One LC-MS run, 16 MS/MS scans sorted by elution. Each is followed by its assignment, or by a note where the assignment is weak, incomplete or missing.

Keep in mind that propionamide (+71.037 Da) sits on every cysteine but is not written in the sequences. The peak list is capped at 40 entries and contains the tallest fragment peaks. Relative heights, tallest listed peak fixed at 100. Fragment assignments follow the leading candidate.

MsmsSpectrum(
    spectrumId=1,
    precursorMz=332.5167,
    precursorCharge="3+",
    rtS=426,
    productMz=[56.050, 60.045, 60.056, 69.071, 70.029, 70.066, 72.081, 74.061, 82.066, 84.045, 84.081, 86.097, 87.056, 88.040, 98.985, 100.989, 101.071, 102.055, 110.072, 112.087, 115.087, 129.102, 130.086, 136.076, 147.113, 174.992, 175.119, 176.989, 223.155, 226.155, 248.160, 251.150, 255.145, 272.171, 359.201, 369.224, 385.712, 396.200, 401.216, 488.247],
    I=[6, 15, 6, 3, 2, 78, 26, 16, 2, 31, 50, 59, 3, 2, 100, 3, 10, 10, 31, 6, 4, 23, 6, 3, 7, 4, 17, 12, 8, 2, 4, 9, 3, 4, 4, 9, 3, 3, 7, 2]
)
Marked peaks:
175.119	y1
272.171	y2
369.224	y3
255.145	y2-NH3
60.045	a1
70.066	imm(P)
84.045	imm(Q-NH3)
101.071	imm(Q)
112.087	imm(R-NH3)
Assignment: SSRPAQPPR
Reliability: 90%
Mods: none
Chemical formula: C41H70N16O13
Protein match: Glycosylated lysosomal membrane protein (GLMP, Q8WWB7)
Order not shown by the fragments: S1-Q6

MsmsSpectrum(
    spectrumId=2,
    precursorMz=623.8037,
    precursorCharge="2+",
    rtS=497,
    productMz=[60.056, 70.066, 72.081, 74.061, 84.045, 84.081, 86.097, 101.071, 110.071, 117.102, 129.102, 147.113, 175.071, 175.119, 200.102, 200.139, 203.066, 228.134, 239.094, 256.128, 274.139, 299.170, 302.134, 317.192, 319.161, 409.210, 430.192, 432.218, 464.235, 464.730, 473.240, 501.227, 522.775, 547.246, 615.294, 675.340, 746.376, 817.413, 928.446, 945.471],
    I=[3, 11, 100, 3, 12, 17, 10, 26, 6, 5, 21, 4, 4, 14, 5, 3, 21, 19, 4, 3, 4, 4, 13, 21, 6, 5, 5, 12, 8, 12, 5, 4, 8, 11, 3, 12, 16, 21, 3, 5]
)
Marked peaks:
147.113	y1
675.340	y6
746.376	y7
228.134	b2
299.170	b3
501.227	b5
129.102	y1-H2O
200.139	a2
615.294	p-NH3^2
84.045	imm(E-H2O)
84.081	imm(K-NH3)
86.097	imm(L/I)
Assignment: LNASDADEGINK
Reliability: 90%
Mods: none
Chemical formula: C50H83N15O22
Protein match: Protocadherin alpha-5 (PCDHA5, Q9Y5H7)
Order not shown by the fragments: L1-N2, S4-D5, D7-N11

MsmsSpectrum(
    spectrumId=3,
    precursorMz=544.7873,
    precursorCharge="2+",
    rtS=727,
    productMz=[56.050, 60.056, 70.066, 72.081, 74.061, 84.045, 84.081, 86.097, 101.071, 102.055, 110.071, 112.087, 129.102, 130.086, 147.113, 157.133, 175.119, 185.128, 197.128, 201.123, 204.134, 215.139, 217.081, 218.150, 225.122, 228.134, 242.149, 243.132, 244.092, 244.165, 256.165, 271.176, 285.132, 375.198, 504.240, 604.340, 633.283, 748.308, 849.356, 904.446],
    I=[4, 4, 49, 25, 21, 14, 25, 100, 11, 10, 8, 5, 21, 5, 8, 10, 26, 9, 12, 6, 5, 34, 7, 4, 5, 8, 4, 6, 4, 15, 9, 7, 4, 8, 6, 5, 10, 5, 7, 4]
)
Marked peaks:
175.119	y1
604.340	y5
904.446	y8
185.128	b2
242.149	b3
157.133	a2
244.092	int(AGD)
74.061	imm(T)
84.045	imm(Q-NH3)
86.097	imm(L/I)
101.071	imm(Q)
112.087	imm(R-NH3)
Assignment: IAGDQSTLQR
Reliability: 90%
Mods: none
Chemical formula: C44H77N15O17
Protein match: Acid sphingomyelinase-like phosphodiesterase 3b (SMPDL3B, Q92485)
Order not shown by the fragments: I1-A2, D4-Q5, S6-Q9

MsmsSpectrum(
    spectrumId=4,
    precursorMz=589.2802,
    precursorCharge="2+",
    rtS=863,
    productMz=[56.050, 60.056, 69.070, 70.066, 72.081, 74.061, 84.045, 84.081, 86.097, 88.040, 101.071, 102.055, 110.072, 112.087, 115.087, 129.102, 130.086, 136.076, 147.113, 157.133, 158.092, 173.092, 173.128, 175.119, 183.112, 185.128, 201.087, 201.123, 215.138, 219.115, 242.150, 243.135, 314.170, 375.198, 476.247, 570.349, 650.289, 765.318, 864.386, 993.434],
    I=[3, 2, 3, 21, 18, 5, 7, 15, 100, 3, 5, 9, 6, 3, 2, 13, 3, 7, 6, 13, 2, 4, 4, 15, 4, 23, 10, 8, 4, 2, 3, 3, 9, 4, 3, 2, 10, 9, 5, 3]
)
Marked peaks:
175.119	y1
375.198	y3
476.247	y4
650.289	y5
765.318	y6
864.386	y7
993.434	y8
185.128	b2
314.170	b3
158.092	y1-NH3
157.133	a2
173.092	int(TA)
201.087	int(AE)
72.081	imm(V)
74.061	imm(T)
84.045	imm(E-H2O)
86.097	imm(L/I)
88.040	imm(D)
102.055	imm(E)
112.087	imm(R-NH3)
Assignment: IAEVDCTAER
Reliability: 99%
Mods: only the fixed ones
Chemical formula: C47H80N14O19S
Protein match: Thioredoxin domain-containing protein 5 (TXNDC5, Q8NBS9)
Order not shown by the fragments: I1-A2, A8-E9

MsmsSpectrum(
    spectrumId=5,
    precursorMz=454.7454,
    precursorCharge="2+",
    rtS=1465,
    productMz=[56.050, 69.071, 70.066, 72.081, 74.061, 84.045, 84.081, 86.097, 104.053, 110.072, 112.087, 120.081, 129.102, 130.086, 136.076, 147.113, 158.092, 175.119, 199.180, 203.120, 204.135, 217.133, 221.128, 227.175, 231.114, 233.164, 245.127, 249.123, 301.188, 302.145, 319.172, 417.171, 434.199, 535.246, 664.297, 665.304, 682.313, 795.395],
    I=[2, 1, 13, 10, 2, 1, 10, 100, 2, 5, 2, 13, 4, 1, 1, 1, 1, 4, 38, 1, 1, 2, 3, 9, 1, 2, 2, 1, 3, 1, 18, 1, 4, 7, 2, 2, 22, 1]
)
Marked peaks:
175.119	y1
319.172	y3
434.199	y4
535.246	y5
682.313	y6
795.395	y7
227.175	b2
158.092	y1-NH3
245.127	y2-NH3
302.145	y3-NH3
417.171	y4-NH3
664.297	y6-H2O
199.180	a2
221.128	int(FT-CO)
231.114	int(FT-H2O)
249.123	int(FT)
74.061	imm(T)
86.097	imm(L/I)
112.087	imm(R-NH3)
120.081	imm(F)
Assignment: LIFTDGSR
Reliability: 99%
Mods: none
Chemical formula: C40H65N11O13
Protein match: Phosphoglucomutase-1 (PGM1, P36871)
Order not shown by the fragments: G6-S7

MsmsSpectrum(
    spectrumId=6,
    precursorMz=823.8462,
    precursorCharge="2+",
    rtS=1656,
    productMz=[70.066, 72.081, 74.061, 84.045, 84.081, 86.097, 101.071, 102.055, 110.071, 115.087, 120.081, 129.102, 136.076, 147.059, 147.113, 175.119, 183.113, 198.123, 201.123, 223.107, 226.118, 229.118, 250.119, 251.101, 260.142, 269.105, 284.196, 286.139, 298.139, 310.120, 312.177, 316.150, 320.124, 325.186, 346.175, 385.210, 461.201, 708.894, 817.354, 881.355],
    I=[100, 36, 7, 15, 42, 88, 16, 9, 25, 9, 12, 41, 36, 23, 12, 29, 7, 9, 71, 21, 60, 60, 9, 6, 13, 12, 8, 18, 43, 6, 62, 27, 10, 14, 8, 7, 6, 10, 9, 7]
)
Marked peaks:
175.119	y1
312.177	y2
881.355	y7
229.118	b2
316.150	b3
817.354	y7-CH4SO
298.139	b3-H2O
461.201	b4-H2O
201.123	a2
223.107	int(SY-CO)
251.101	int(SY)
86.097	imm(L/I)
110.071	imm(H)
136.076	imm(Y)
Assignment: DLSYCLSGM[Oxidation]YDHR
Reliability: 90%
Mods: oxidation on M9
Chemical formula: C69H103N19O24S2
Protein match: Heterogeneous nuclear ribonucleoprotein F (HNRNPF, P52597)
Order not shown by the fragments: D1-L2, Y4-L6, S7-D11

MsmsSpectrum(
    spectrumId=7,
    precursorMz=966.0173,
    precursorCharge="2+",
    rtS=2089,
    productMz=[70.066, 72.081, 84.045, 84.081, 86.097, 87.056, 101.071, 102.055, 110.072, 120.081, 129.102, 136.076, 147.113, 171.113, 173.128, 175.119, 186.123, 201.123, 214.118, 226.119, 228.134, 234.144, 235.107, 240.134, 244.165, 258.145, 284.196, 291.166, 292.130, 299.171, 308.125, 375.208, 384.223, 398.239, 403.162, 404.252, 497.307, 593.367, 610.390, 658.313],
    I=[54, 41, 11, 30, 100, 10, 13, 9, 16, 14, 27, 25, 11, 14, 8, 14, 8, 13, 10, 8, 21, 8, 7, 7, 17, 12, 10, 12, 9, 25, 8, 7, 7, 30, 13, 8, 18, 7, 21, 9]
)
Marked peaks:
147.113	y1
234.144	y2
291.166	y3
404.252	y4
171.113	b2
284.196	b3
398.239	b4
497.307	b5
129.102	y1-H2O
240.134	int(IGS-H2O)
258.145	int(IGS)
299.171	int(ALN)
72.081	imm(V)
84.081	imm(K-NH3)
86.097	imm(L/I)
87.056	imm(N)
Assignment: VALNVSCANLLDKDIGSK
Reliability: 90%
Mods: only the fixed ones
Chemical formula: C82H143N23O28S
Protein match: Copine-3 (CPNE3, O75131)
Order not shown by the fragments: V1-A2, S6-D14

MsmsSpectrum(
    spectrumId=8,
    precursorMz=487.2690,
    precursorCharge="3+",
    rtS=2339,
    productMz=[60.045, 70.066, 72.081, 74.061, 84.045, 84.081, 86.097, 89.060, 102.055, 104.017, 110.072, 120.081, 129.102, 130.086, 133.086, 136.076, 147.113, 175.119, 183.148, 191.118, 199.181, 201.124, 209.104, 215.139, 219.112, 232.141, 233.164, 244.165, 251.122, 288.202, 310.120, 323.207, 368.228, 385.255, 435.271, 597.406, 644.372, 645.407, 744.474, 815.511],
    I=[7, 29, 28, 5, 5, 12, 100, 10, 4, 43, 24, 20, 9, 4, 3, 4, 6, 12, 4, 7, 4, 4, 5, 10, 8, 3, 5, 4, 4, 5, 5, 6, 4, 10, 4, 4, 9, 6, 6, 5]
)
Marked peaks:
175.119	y1
288.202	y2
385.255	y3
597.406	y5
744.474	y6
815.511	y7
368.228	y3-NH3
310.120	a2
191.118	int(AF-CO)
209.104	int(HA)
219.112	int(AF)
70.066	imm(P)
72.081	imm(V)
86.097	imm(L/I)
110.072	imm(H)
120.081	imm(F)
136.076	imm(Y)
Assignment: CYGLHAFIVPIR
Reliability: 99%
Mods: only the fixed ones
Chemical formula: C69H106N18O15S
Protein match: Peroxisomal acyl-coenzyme A oxidase 1 (ACOX1, Q15067)
Order not shown by the fragments: C1-H5, I8-V9

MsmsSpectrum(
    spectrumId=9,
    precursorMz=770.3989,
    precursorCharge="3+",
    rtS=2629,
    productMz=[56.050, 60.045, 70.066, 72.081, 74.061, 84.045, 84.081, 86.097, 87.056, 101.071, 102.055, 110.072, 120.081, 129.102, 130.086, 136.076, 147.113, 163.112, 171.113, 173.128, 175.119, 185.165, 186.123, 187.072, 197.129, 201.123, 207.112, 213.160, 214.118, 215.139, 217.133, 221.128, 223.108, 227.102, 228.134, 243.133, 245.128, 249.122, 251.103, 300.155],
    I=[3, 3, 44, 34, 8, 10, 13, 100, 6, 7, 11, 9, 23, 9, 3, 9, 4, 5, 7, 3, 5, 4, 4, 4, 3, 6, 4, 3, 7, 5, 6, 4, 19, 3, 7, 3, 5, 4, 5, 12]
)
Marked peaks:
147.113	y1
74.061	y1^2
171.113	b2
300.155	b3
129.102	y1-H2O
130.086	y1-NH3
185.165	int(VI-CO)
186.123	int(NV-CO)
187.072	int(GE)
213.160	int(VI)
214.118	int(NV)
215.139	int(EI-CO)
217.133	int(PF-CO)
227.102	int(EP)
228.134	int(IN)
243.133	int(EI)
245.128	int(PF)
70.066	imm(P)
72.081	imm(V)
84.045	imm(E-H2O)
84.081	imm(K-NH3)
86.097	imm(L/I)
87.056	imm(N)
102.055	imm(E)
110.072	imm(H)
120.081	imm(F)
Assignment: LGEINVIGEPFLNVNCEHIK
Reliability: 60%

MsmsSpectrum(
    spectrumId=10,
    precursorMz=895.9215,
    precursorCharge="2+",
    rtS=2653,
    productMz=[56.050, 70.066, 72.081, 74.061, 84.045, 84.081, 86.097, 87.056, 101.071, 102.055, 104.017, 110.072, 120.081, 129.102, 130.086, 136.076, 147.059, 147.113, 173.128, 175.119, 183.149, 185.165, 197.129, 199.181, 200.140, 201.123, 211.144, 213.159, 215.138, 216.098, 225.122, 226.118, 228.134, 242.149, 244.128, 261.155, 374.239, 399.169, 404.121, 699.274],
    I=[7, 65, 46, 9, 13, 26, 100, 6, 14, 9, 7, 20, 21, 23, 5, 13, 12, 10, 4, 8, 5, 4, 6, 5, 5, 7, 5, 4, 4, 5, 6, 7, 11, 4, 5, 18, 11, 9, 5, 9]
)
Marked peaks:
147.113	y1
261.155	y2
374.239	y3
225.122	b2
399.169	b3
699.274	b6
129.102	y1-H2O
130.086	y1-NH3
244.128	y2-NH3
84.045	a1
197.129	a2
404.121	int(CDN)
74.061	imm(T)
84.081	imm(K-NH3)
86.097	imm(L/I)
87.056	imm(N)
101.071	imm(Q)
120.081	imm(F)
Assignment: [Gln->pyro-Glu]-QLCDNAGFDATNILNK
Reliability: 90%
Mods: cyclisation to pyroglutamate on the N-terminus
Chemical formula: C76H119N21O27S
Protein match: T-complex protein 1 subunit eta (CCT7, Q99832)
Order not shown by the fragments: Q1-L2, D4-A6, G7-I13

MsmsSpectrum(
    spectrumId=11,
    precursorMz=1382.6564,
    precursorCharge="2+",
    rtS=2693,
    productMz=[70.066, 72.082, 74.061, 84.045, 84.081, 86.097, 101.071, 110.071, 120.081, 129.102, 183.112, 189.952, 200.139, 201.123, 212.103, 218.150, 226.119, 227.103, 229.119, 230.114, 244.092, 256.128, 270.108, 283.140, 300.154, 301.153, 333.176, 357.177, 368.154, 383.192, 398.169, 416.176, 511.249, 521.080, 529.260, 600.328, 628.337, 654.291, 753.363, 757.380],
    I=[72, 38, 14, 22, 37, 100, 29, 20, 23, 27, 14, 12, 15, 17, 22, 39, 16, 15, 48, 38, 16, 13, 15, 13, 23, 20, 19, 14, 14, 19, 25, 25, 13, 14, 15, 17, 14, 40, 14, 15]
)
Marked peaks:
218.150	y2
333.176	y3
654.291	y5
753.363	y6
229.119	b2
300.154	b3
529.260	b5
628.337	b6
757.380	b7
129.102	y1-H2O
200.139	y2-H2O
383.192	b4-H2O
511.249	b5-H2O
201.123	a2
212.103	int(NP)
227.103	int(PE)
230.114	int(TQ)
283.140	int(ATQ-H2O)
301.153	int(ATQ)
357.177	int(QVE)
416.176	int(DATQ)
70.066	imm(P)
72.082	imm(V)
74.061	imm(T)
84.045	imm(E-H2O)
84.081	imm(K-NH3)
86.097	imm(L/I)
101.071	imm(Q)
120.081	imm(F)
Assignment: IDATQVEVNPFGETPEGQVVCFDAK
Reliability: 90%
Mods: only the fixed ones
Chemical formula: C121H186N30O42S
Protein match: Succinate--CoA ligase [GDP-forming] subunit beta, mitochondrial (SUCLG2, Q96I99)
Order not shown by the fragments: I1-D2, T4-Q5, V8-V19, C21-F22, A24-K25

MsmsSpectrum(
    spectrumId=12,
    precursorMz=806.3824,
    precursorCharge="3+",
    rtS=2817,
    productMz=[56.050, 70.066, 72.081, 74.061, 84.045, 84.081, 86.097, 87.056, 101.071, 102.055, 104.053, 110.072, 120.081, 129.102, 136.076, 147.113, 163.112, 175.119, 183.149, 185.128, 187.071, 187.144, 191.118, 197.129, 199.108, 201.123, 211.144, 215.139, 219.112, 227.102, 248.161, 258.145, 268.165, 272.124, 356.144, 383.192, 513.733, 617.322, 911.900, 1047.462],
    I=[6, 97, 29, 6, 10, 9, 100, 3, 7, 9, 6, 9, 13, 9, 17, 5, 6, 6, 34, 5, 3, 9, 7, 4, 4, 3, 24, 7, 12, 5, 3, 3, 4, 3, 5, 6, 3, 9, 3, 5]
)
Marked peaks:
175.119	y1
513.733	y8^2
911.900	y15^2
1047.462	y18^2
211.144	b2
183.149	a2
187.071	int(AD)
191.118	int(FA-CO)
219.112	int(FA)
268.165	int(PIG)
272.124	int(GDV)
383.192	int(PIGD)
70.066	imm(P)
72.081	imm(V)
74.061	imm(T)
84.045	imm(Q-NH3)
86.097	imm(L/I)
101.071	imm(Q)
104.053	imm(M)
120.081	imm(F)
136.076	imm(Y)
Assignment: LPIGDVATQYFADRDMFCAGR
Reliability: 90%
Mods: only the fixed ones
Chemical formula: C106H161N29O32S2
Protein match: T-complex protein 1 subunit eta (CCT7, Q99832)
Order not shown by the fragments: L1-P2, G4-V6, A7-D13, R14-G20

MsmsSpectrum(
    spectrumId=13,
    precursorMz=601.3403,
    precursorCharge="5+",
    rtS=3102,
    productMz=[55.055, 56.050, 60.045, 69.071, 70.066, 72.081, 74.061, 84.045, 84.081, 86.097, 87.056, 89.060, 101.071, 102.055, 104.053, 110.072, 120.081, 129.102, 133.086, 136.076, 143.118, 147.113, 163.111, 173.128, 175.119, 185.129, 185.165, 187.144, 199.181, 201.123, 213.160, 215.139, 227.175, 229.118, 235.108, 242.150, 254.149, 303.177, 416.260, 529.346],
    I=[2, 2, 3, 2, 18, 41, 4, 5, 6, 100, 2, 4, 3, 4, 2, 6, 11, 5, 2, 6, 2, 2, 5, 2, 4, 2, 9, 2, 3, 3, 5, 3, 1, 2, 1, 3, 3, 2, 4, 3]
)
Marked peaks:
175.119	y1
303.177	y2
416.260	y3
529.346	y4
213.160	b2
185.165	a2
173.128	int(SI-CO)
185.129	int(LA)
187.144	int(TL-CO)
199.181	int(IL-CO)
201.123	int(SI)
215.139	int(TL)
227.175	int(IL)
242.150	int(LQ)
60.045	imm(S)
70.066	imm(P)
72.081	imm(V)
74.061	imm(T)
84.045	imm(Q-NH3)
86.097	imm(L/I)
101.071	imm(Q)
110.072	imm(H)
120.081	imm(F)
Assignment: VLGTLAAVFVSHLHADHHTGLPSILLQR
Reliability: 60%

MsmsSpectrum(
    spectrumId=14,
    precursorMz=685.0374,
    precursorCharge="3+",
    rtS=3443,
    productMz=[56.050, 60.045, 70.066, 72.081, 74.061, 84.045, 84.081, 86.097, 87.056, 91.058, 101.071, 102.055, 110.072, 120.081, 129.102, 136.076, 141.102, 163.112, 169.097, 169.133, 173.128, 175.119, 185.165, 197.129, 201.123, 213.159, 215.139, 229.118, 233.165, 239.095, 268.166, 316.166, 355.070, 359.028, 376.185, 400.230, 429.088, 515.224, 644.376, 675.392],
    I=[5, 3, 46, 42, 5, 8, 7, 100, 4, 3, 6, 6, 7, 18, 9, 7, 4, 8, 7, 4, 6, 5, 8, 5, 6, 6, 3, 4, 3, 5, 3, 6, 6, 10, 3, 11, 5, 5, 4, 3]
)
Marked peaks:
175.119	y1
400.230	y4
675.392	y6
197.129	b2
268.166	b3
169.133	a2
141.102	int(PA-CO)
169.097	int(PA)
173.128	int(SL-CO)
201.123	int(SL)
229.118	int(LD)
316.166	int(PAF)
376.185	int(FLD)
60.045	imm(S)
70.066	imm(P)
72.081	imm(V)
84.045	imm(Q-NH3)
84.081	imm(K-NH3)
86.097	imm(L/I)
101.071	imm(Q)
120.081	imm(F)
Assignment: VPAFLDLFM[Oxidation]QSLFKPGAR
Reliability: 90%
Mods: oxidation on M9
Chemical formula: C97H149N23O24S
Protein match: Negative elongation factor C/D (NELFCD, Q8IXH7)
Order not shown by the fragments: V1-P2, F4-L12, F13-K14, P15-A17

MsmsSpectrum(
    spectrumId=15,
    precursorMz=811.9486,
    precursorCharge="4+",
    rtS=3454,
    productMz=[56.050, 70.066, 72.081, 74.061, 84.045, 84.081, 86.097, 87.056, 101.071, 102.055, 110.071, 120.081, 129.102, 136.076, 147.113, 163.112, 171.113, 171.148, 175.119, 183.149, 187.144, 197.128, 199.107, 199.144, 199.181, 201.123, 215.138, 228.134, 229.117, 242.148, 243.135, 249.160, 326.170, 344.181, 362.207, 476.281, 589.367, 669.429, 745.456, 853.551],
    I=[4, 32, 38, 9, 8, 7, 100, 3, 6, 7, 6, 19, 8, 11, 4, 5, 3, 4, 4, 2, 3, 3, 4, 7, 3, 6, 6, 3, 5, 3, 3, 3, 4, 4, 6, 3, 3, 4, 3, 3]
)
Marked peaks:
175.119	y1
476.281	y4
589.367	y5
745.456	y7
199.144	b2
362.207	b3
171.148	a2
171.113	int(PT-CO)
187.144	int(LT-CO)
197.128	int(PV)
199.107	int(PT)
201.123	int(VT)
215.138	int(LT)
70.066	imm(P)
72.081	imm(V)
74.061	imm(T)
84.045	imm(E-H2O)
84.081	imm(K-NH3)
86.097	imm(L/I)
102.055	imm(E)
120.081	imm(F)
136.076	imm(Y)
Assignment: VVYIFGPPVKEPPTDVTPTFLTTGVLSTLR
Reliability: 60%

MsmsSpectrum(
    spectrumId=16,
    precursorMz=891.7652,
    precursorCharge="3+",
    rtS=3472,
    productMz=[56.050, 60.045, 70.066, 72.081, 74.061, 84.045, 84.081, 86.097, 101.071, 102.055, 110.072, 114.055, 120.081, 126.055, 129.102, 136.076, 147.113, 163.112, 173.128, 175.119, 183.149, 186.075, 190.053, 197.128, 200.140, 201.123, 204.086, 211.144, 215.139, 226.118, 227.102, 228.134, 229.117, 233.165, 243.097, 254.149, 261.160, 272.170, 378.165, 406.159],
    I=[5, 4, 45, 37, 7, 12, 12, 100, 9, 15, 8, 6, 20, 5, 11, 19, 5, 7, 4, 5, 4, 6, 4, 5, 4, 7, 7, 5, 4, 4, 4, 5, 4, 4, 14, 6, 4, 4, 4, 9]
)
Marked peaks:
147.113	y1
74.061	y1^2
114.055	b1
243.097	b2
406.159	b3
129.102	y1-H2O
378.165	a3
173.128	int(SI-CO)
201.123	int(SI)
233.165	int(IF-CO)
261.160	int(IF)
60.045	imm(S)
72.081	imm(V)
84.045	imm(E-H2O)
84.081	imm(K-NH3)
86.097	imm(L/I)
102.055	imm(E)
120.081	imm(F)
136.076	imm(Y)
Assignment: [Acetyl]-AEYLASIFGTEKDKVNCSFYFK
Reliability: 60%

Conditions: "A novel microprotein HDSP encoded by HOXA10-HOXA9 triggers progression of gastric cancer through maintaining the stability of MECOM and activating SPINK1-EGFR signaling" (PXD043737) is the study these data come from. The sample material stems from Homo sapiens. Proteins were separated by SDS-PAGE, and the band at the HDSP molecular weight or the anti-Flag immunoprecipitates were digested in-gel with trypsin. Analysis was nano-LC-MS/MS on a Q Exactive with a Mascot search against UniProt human. The proteins had been digested by trypsin. Setup: Q Exactive HF, HCD.